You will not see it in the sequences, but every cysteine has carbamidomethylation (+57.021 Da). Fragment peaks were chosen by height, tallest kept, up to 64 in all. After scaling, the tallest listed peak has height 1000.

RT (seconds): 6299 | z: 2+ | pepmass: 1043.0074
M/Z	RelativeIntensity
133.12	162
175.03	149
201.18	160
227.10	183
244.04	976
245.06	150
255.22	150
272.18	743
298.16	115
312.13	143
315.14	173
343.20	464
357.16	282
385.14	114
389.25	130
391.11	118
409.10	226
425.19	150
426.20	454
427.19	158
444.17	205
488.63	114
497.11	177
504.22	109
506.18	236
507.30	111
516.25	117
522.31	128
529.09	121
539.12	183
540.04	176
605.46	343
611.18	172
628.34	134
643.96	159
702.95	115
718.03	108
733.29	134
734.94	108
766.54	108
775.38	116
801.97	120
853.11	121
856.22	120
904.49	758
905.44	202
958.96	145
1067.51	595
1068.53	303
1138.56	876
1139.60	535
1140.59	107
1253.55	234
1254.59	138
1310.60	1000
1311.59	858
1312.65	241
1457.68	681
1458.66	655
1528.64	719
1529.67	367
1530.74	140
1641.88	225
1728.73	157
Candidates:
- DQISLAFGDAYGNQVYAPR, 0.99
Calculated monoisotopic mass: 2083.9963 Da
Precursor error: +1.9 ppm
Intensity explained: 75%
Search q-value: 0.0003
Protein match: Polygalacturonase (A0A3Q7FTL7)
Residues: 75-93
Species: Solanum lycopersicum
Marked peaks: y1 at 175.03; b2-NH3 at 227.10; b2 at 244.04; y2-NH3 at 255.22; y2 at 272.18; y3 at 343.20; b3 at 357.16; b4-H2O at 426.20; b4 at 444.17; y4 at 506.18; b5-H2O at 539.12; y5 at 605.46; b6-NH3 at 611.18; b6 at 628.34; y6 at 733.29; b7 at 775.38; y8 at 904.49; y8 isotope at 905.44; y9 at 1067.51; y9 isotope at 1068.53; y10 at 1138.56; y10 isotope at 1139.60; y11 at 1253.55; y11 isotope at 1254.59; y12 at 1310.60; y12 isotope at 1311.59; y13 at 1457.68; y13 isotope at 1458.66; y14 at 1528.64; y14 isotope at 1529.67; y15 at 1641.88; y16 at 1728.73

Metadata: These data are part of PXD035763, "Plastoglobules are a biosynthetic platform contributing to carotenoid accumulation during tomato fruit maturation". The analysed material came from Solanum lycopersicum. Conditions of this sample: strain: Micro-Tom; material: fruit plastoglobules. Digestion: trypsin. For these measurements the instrument was Orbitrap Exploris 480. MS2 resolution: low (0.5 m/z tolerance).